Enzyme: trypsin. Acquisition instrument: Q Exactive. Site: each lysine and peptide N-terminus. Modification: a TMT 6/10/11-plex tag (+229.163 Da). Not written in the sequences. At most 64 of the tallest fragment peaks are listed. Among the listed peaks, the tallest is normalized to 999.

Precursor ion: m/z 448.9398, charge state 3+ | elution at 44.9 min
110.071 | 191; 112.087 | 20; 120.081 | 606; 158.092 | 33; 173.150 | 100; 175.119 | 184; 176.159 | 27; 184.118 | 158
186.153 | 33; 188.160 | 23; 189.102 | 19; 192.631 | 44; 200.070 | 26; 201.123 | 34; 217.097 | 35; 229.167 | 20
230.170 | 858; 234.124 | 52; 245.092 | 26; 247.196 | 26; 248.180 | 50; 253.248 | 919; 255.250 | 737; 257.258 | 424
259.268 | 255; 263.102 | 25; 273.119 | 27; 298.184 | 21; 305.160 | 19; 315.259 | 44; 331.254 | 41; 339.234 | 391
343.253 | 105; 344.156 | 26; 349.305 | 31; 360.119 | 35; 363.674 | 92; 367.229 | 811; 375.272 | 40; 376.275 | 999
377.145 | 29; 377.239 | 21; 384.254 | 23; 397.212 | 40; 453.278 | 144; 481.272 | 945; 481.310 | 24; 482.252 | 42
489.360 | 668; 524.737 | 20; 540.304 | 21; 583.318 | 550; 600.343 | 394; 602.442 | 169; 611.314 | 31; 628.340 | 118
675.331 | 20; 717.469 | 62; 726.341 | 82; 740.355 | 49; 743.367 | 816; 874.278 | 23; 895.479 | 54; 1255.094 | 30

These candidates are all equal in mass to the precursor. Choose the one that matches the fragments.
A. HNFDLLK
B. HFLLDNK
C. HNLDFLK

The answer is A.

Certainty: 0.99
Marked peaks:
ion	m/z
H immonium	110.07
F immonium	120.08
b1++	184.12
intact tag	230.17
internal FD	263.10
a1	339.23
b4-NH3++	363.67
b1	367.23
y1	376.28
internal NFD	377.15
a2	453.28
b2	481.27
y2	489.36
a3	600.34
y3	602.44
b3-NH3	611.31
b3	628.34
y4	717.47
b4-NH3	726.34
b4	743.37